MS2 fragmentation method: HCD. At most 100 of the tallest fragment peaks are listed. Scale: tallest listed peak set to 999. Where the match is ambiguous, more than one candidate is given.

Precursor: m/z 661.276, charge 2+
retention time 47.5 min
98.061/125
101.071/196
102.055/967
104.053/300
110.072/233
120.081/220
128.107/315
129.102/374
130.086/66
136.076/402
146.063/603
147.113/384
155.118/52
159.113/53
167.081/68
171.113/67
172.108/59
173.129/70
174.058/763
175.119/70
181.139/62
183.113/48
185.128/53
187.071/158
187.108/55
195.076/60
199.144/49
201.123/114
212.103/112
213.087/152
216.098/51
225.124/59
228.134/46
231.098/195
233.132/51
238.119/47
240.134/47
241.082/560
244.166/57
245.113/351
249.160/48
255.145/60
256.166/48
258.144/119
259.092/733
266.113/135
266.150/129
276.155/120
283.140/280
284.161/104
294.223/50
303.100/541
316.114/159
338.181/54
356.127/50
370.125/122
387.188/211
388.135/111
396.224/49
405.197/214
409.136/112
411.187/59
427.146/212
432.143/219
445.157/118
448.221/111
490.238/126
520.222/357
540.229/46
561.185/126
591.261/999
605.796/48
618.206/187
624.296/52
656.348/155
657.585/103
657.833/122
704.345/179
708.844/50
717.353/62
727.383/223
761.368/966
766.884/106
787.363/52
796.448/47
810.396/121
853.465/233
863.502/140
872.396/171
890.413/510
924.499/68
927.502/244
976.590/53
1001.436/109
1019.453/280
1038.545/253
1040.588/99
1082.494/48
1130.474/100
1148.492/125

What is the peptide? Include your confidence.
1. [Acetyl]-MEEEGLADEEK	99%

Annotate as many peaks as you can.
591.261 is y5+, 102.055 is immonium E, 761.368 is y7+, 174.058 is b1+, 259.092 is int(EE), 146.063 is a1+, 241.082 is int(EE-H2O), 303.100 is b2+, 890.413 is y8+, 147.113 is y1+, 129.102 is y1-H2O+, 520.222 is y4+, 104.053 is immonium M, 1019.453 is y9+, 432.143 is b3+, 405.197 is y3+, 387.188 is y3-H2O+, 231.098 is int(EE-CO), 618.206 is b5+, 704.345 is y6+, 872.396 is y8-H2O+, 316.114 is int(EEG), 187.071 is int(EG), 561.185 is b4+, 1148.492 is y10+, 370.125 is int(EEE-H2O), 276.155 is y2+, 258.144 is y2-H2O+, 445.157 is int(EEEG), 388.135 is int(EEE), 1001.436 is y9-H2O+, 1130.474 is y10-H2O+, 171.113 is int(GL), 130.086 is y1-NH3+, 185.128 is int(LA)

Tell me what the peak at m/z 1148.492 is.
At m/z 1148.492: y10+, corresponding to the last 10 residues (EEEGLADEEK), charge 1+.